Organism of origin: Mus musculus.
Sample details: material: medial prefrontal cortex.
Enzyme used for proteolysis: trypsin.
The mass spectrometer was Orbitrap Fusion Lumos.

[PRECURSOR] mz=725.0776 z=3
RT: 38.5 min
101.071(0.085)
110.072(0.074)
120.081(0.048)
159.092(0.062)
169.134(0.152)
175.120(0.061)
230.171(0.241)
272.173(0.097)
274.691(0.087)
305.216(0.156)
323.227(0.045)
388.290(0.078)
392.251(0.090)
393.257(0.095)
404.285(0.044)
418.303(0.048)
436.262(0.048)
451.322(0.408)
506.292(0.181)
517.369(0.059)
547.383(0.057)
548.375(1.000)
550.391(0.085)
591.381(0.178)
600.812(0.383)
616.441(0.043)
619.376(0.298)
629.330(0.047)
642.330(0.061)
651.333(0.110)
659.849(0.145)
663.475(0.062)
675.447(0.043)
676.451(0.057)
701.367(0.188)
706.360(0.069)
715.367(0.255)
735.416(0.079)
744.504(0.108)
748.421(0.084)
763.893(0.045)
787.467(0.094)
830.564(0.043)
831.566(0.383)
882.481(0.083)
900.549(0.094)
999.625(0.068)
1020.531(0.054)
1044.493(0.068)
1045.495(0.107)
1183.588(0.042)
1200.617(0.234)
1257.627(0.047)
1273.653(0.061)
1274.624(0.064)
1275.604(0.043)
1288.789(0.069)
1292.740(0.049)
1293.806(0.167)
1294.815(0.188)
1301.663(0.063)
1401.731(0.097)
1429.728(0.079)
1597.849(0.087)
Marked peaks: 451.322 y1 +K(+304.21), 548.375 y2 +P, 274.691 y2(2+), 744.504 y4 +PV, 1200.617 b6, 600.812 b6(2+), 1301.663 b7 +T, 651.333 b7(2+), 1429.728 b8 +Q, 715.367 b8(2+), 763.893 b9(2+) +P, 735.416 b3-17, 882.481 b4-17, 1183.588 b6-17, 642.330 b7-18(2+), 706.360 b8-18(2+), 1401.731 a8, 101.071 immonium Q, 120.081 immonium F, 159.092 immonium W, 305.216 tag ion
Possible peptides:
1. (+304.21)-RYQFWDTQPVPK(+304.21) - very high
Modified residues: a TMTpro tag on the N-terminus and a TMTpro tag on K12
Chemical formula: C90[13C]14H155N21[15N]4O25
Mass error: +6.1 ppm
Bond coverage: 6 of 11
Species: Mus musculus
Precursor neutral mass: 2172.211 Da